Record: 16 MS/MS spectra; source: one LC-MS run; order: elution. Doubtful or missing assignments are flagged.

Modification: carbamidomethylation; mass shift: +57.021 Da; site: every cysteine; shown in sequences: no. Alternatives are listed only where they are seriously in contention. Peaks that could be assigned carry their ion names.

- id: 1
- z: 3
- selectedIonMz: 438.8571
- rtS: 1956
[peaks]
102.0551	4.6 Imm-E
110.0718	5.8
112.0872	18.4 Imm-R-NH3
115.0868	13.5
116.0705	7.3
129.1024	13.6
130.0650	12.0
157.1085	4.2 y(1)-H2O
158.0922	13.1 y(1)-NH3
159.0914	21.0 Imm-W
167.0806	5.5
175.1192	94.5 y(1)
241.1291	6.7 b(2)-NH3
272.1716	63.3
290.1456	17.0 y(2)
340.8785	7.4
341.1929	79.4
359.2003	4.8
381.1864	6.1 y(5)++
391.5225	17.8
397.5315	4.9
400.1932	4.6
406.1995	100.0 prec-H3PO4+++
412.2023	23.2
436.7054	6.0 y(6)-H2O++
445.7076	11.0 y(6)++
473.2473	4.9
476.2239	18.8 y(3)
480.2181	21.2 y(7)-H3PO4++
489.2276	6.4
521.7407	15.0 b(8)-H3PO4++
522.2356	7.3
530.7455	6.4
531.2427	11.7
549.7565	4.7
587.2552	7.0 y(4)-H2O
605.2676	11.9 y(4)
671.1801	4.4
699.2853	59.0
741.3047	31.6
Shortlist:
  TRS(+79.97)EREWDR 95%
Chemical formula: C50H80N19O21P; Calculated monoisotopic mass: 1313.5514 Da; Error: -1.4 ppm; Share of listed intensity explained: 49%; Backbone bonds with an ion: 6 of 8

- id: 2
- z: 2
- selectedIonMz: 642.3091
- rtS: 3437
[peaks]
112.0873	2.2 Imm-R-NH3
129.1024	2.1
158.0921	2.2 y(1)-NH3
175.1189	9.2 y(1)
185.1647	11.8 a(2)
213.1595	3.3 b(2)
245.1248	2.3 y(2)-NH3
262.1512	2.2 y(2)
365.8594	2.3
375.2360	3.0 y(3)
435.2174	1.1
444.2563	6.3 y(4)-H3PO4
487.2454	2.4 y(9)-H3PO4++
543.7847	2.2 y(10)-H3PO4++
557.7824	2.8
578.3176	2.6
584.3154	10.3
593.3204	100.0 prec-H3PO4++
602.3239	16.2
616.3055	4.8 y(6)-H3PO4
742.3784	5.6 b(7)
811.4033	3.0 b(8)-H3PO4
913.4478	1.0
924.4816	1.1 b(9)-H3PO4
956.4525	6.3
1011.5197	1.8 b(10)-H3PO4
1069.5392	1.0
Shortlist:
  VLSNRGDS(+79.97)LSR 99%
Chemical formula: C48H87N18O21P; Calculated monoisotopic mass: 1282.6031 Da; Error: +0.4 ppm; Share of listed intensity explained: 78%; Backbone bonds with an ion: 5 of 10

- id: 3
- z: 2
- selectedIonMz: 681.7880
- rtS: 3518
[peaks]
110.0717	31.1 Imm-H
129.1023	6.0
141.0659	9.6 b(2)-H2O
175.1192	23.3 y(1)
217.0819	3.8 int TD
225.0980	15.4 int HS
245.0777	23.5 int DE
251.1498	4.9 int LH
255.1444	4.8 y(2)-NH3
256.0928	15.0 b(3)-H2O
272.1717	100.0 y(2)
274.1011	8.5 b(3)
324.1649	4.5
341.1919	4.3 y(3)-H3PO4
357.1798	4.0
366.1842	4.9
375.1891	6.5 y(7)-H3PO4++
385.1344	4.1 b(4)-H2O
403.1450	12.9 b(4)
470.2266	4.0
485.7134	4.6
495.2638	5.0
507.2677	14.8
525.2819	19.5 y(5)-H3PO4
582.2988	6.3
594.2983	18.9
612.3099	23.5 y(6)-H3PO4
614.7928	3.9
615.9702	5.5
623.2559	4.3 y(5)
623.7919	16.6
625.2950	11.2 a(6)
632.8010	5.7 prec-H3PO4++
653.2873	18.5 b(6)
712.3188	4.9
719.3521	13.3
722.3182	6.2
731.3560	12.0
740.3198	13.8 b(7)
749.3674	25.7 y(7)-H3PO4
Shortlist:
  GTDELHSPSS(+79.97)PR 98%
Chemical formula: C52H84N17O24P; Calculated monoisotopic mass: 1361.5613 Da; Error: +0.1 ppm; Share of listed intensity explained: 74%; Backbone bonds with an ion: 6 of 11

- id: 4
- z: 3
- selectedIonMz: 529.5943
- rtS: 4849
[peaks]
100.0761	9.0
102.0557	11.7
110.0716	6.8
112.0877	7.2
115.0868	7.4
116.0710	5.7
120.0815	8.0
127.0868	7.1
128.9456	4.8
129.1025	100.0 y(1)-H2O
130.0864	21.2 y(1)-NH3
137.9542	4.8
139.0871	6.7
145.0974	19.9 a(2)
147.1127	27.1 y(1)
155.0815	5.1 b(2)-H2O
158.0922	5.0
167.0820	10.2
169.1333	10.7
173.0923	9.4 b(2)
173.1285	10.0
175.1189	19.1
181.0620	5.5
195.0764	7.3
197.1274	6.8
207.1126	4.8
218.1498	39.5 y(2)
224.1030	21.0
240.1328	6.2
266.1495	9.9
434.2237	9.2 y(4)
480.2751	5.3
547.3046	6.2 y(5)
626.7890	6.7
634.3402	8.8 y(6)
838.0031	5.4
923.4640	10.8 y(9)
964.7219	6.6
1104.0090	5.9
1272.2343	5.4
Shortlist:
  ATS(+79.97)PVKSTTSITDAK 90%
Chemical formula: C63H112N17O28P; Calculated monoisotopic mass: 1585.7600 Da; Error: +0.7 ppm; Share of listed intensity explained: 53%; Backbone bonds with an ion: 7 of 14

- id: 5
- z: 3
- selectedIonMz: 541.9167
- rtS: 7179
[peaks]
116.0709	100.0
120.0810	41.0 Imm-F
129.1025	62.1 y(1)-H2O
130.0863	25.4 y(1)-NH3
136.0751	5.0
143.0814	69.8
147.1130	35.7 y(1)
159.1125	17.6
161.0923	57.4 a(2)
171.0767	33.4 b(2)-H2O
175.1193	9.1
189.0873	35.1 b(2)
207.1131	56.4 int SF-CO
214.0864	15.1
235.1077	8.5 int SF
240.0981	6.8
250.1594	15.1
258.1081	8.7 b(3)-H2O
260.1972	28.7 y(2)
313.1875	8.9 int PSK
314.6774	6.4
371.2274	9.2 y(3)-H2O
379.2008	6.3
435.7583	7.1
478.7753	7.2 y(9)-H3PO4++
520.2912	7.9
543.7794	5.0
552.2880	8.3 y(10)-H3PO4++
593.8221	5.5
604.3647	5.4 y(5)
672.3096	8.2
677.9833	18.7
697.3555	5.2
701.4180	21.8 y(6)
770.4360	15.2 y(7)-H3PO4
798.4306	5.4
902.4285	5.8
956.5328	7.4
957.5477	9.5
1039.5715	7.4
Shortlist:
  STSFM(+15.99)SVS(+79.97)PSKEIK 90%
  STSFM(+15.99)S(+79.97)VSPSKEIK 10%
Chemical formula: C66H111N16O27PS; Calculated monoisotopic mass: 1622.7263 Da; Error: +1.2 ppm; Share of listed intensity explained: 58%; Backbone bonds with an ion: 5 of 13

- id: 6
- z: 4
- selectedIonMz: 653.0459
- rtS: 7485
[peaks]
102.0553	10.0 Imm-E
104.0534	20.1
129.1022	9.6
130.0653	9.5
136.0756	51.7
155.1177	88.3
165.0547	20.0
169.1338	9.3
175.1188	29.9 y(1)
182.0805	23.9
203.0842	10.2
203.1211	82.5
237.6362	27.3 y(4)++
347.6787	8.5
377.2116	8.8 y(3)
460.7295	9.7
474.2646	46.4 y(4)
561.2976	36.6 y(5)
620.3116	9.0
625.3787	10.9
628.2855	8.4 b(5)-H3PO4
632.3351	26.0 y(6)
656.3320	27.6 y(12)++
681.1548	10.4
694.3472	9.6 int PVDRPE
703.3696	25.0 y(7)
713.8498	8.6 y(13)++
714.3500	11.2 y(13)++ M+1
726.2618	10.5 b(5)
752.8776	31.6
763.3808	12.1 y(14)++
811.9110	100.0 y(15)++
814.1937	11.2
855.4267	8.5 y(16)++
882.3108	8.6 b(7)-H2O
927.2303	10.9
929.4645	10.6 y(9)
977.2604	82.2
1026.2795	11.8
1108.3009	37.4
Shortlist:
  TRS(+79.97)WDSSSPVDRPEPEAASPTTR 50%
  T(+79.97)RSWDSSSPVDRPEPEAASPTTR 45%

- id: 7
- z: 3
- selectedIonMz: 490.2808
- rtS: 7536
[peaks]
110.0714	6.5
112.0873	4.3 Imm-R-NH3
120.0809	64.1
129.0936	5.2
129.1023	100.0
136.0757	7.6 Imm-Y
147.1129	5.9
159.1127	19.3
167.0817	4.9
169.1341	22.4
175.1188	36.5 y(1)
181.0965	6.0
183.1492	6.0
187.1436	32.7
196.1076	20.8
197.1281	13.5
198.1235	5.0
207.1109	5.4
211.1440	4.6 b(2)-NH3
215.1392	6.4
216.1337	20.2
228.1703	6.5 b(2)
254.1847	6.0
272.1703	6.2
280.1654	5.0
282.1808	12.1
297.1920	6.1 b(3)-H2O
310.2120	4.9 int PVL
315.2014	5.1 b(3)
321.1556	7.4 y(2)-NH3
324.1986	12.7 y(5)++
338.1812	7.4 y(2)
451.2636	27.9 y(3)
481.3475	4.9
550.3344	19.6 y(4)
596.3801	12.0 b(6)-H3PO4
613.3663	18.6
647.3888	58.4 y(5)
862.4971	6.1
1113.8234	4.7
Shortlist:
  KVSIVS(+79.97)KPVLYR 90%
  KVS(+79.97)IVSKPVLYR 5%
Chemical formula: C65H114N17O19P; Calculated monoisotopic mass: 1467.8215 Da; Error: -0.6 ppm; Share of listed intensity explained: 35%; Backbone bonds with an ion: 7 of 11

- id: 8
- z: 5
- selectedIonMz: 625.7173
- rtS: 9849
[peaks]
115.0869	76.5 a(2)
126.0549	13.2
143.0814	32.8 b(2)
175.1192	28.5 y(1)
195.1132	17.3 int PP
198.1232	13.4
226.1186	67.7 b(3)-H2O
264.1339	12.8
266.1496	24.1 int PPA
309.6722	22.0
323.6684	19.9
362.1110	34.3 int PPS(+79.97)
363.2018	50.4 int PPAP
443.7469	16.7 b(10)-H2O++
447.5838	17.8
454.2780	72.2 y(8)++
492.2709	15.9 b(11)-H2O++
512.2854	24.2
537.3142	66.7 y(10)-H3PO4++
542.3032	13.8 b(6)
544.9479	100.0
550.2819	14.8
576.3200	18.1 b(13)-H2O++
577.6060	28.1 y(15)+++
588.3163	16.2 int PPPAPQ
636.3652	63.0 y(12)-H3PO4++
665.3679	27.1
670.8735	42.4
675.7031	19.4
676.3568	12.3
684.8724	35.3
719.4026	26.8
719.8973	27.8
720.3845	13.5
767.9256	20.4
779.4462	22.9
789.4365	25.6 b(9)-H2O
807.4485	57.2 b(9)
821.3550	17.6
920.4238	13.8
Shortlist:
  AATAARPPAPPPAPQPPS(+79.97)PTPS(+79.97)PPRPTLAR 75%
  AATAARPPAPPPAPQPPSPT(+79.97)PS(+79.97)PPRPTLAR 5%
  anything else 20%

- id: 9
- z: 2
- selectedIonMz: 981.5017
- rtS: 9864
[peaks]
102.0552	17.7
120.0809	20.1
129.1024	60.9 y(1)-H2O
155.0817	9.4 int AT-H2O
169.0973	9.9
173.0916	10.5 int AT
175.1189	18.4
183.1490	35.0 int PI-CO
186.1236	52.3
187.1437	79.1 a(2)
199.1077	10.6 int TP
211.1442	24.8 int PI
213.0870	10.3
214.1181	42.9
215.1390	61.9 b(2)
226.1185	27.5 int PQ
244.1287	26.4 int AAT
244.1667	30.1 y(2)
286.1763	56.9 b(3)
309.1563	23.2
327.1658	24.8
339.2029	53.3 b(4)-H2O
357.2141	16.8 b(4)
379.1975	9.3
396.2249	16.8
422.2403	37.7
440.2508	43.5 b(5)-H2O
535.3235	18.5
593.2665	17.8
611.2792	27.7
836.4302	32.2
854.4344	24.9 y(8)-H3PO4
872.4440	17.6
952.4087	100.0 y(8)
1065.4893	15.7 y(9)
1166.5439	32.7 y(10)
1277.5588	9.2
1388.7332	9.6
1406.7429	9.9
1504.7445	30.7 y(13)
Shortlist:
  TIAATPIQTLPQSQST(+79.97)PK 45%
  TIAATPIQTLPQSQS(+79.97)TPK 30%
  TIAATPIQTLPQS(+79.97)QSTPK 15%

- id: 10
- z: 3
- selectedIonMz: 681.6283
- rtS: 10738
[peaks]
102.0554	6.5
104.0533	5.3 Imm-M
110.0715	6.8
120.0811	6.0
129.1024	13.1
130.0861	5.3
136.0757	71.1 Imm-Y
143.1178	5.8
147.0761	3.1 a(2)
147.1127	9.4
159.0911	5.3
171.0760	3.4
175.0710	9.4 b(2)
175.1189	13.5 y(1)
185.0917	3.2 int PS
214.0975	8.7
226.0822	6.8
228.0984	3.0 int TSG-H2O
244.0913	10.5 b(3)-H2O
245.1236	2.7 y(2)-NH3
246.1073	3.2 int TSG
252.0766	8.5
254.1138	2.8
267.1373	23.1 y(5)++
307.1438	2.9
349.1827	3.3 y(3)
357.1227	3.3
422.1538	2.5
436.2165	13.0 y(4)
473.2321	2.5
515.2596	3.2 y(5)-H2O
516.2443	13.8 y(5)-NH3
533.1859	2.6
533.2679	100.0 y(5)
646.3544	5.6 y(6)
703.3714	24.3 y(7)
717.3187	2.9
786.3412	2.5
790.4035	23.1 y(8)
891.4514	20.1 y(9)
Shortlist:
  SSSMSS(+79.97)LTGAYTSGIPSSSR 25%
  SSS(+79.97)MSSLTGAYTSGIPSSSR 20%
  SSSMS(+79.97)SLTGAYTSGIPSSSR 15%
  SSSMSSLT(+79.97)GAYTSGIPSSSR 15%
  anything else 25%

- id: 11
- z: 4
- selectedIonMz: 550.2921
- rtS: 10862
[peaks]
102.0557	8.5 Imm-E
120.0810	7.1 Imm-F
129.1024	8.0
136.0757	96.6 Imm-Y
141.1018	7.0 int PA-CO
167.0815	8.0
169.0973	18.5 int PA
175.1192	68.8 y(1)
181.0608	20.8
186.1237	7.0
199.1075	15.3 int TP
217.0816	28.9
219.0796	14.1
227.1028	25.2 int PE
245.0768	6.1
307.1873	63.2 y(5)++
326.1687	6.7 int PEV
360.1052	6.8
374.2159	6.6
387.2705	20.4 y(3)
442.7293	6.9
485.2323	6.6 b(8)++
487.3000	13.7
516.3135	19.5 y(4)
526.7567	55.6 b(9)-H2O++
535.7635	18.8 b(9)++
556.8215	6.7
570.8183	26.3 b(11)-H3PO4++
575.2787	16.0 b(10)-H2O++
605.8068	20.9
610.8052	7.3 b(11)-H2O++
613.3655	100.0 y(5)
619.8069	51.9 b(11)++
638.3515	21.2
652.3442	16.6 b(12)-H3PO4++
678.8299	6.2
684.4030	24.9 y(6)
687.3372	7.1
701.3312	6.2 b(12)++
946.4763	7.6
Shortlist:
  SFRRS(+79.97)VVGTPAYLAPEVLR 45%
  S(+79.97)FRRSVVGTPAYLAPEVLR 40%
  SFRRSVVGT(+79.97)PAYLAPEVLR 15%

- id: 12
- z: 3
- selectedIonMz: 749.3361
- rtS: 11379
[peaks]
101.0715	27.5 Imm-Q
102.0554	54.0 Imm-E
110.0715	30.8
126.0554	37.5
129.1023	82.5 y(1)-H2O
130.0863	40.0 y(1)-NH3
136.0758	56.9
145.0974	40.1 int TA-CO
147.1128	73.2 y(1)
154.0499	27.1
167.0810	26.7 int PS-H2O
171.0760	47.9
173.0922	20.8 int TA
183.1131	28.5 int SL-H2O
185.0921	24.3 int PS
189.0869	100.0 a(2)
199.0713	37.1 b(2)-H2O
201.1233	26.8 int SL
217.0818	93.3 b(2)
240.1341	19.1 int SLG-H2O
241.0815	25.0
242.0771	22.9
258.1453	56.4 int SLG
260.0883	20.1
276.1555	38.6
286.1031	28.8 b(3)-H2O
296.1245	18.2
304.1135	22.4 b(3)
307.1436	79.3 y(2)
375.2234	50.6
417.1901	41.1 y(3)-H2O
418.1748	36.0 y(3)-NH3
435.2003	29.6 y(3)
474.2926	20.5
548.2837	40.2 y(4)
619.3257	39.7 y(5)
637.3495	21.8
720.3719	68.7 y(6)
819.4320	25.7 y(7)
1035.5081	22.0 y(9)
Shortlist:
  SESTDSLGGLS(+79.97)PSEVTAIQCK 80%
  SESTDS(+79.97)LGGLSPSEVTAIQCK 10%

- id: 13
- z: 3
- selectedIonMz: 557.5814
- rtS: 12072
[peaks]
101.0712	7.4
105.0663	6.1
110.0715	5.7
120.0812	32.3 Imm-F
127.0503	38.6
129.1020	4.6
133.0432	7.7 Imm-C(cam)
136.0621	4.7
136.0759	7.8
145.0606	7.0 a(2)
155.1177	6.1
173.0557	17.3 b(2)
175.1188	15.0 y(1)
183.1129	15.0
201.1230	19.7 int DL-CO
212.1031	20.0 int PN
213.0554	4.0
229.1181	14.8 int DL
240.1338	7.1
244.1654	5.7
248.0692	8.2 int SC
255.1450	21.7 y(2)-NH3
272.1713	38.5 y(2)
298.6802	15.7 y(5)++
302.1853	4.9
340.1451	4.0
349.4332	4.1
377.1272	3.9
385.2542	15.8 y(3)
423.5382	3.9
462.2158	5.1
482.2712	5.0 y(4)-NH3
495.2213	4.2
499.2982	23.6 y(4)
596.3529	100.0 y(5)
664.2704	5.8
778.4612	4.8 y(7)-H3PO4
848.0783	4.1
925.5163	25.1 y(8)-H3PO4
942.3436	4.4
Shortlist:
  GDLDSCFS(+79.97)LPNIPR 95%
Chemical formula: C68H108N19O26PS; Calculated monoisotopic mass: 1669.7171 Da; Error: +3.1 ppm; Share of listed intensity explained: 71%; Backbone bonds with an ion: 6 of 13

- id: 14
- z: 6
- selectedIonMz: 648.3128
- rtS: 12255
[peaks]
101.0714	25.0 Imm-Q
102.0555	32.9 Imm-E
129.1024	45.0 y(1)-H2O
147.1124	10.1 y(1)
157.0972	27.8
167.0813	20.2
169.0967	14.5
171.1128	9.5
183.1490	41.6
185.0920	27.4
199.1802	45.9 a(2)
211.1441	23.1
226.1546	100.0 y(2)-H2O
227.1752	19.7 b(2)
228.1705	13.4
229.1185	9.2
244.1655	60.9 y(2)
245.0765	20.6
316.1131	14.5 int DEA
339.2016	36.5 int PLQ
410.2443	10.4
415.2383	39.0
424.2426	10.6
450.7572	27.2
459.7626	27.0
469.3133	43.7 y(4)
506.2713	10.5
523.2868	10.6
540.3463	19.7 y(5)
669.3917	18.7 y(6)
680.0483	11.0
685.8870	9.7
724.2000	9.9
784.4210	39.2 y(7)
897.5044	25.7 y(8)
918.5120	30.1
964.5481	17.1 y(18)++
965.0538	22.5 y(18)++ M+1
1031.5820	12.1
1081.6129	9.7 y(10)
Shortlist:
  LLEDS(+79.97)DSEDEAAPS(+79.97)PLQPALRPNPTAILDEAPKPK 45%
  LLEDSDS(+79.97)EDEAAPS(+79.97)PLQPALRPNPTAILDEAPKPK 40%
  LLEDS(+79.97)DS(+79.97)EDEAAPSPLQPALRPNPTAILDEAPKPK 5%

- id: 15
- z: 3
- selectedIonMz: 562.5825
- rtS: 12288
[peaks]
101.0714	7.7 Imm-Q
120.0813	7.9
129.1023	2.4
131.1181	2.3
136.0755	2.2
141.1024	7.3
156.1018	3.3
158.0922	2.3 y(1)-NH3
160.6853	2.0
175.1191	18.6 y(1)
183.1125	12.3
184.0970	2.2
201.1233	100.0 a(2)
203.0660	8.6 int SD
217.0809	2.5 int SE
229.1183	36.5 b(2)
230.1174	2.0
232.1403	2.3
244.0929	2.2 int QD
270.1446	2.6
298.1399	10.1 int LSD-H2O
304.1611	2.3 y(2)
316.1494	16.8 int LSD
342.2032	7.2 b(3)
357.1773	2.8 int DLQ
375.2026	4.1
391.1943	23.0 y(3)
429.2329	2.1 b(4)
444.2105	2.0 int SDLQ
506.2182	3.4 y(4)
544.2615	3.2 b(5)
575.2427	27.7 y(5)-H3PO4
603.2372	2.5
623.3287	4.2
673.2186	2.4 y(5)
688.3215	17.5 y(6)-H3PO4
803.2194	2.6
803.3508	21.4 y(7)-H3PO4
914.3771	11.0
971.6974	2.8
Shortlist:
  DLLSDLQDIS(+79.97)DSER 99%
Chemical formula: C65H109N18O32P; Calculated monoisotopic mass: 1684.7193 Da; Error: +3.8 ppm; Share of listed intensity explained: 81%; Backbone bonds with an ion: 9 of 13

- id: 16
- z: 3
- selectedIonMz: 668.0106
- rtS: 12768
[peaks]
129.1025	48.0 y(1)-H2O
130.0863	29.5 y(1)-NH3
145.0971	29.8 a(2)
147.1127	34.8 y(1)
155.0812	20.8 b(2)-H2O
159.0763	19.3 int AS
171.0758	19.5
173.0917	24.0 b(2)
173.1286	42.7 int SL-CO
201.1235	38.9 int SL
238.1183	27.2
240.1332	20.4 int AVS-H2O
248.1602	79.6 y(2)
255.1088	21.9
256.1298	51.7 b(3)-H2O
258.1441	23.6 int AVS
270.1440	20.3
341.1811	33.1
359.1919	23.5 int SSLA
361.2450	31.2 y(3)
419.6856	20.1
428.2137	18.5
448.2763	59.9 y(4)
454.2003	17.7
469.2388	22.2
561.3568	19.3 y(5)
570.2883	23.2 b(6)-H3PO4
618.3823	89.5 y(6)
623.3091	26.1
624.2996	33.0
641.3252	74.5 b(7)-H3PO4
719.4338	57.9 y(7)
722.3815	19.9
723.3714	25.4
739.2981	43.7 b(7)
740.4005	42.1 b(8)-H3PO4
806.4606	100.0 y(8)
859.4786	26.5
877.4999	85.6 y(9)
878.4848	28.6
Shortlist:
  ATTLS(+79.97)NAVSSLASTGLSLTK 55%
  ATT(+79.97)LSNAVSSLASTGLSLTK 30%
  AT(+79.97)TLSNAVSSLASTGLSLTK 10%

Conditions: The specimen is from Homo sapiens. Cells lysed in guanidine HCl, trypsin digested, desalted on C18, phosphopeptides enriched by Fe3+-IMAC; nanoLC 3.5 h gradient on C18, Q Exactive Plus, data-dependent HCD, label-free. Proteins were subjected to digestion with trypsin. Tandem mass spectra were obtained on Q Exactive Plus by means of HCD fragmentation.